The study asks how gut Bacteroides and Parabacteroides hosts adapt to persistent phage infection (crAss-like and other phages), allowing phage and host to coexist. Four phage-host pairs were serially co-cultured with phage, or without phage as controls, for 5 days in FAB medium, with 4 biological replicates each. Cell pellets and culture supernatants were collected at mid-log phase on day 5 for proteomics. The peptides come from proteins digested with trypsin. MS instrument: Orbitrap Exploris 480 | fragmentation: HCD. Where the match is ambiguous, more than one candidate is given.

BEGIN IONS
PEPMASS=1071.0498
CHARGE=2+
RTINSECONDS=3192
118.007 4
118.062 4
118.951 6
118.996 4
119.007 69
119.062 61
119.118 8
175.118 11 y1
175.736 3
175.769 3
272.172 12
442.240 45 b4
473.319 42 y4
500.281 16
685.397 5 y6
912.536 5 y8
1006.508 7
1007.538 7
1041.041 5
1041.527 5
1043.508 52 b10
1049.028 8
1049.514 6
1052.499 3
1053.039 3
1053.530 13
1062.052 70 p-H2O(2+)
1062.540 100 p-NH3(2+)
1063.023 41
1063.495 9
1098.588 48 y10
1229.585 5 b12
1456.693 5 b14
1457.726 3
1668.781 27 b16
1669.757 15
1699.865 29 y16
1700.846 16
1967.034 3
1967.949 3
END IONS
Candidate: GRLDGTLSQDGELNPDKVAR
Probability: 0.90
Modifications: none; Chemical formula: C88H149N29O33; Mass error: -1.0 ppm; Bond coverage: 6 of 19; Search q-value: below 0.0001; Measured neutral mass: 2140.085 Da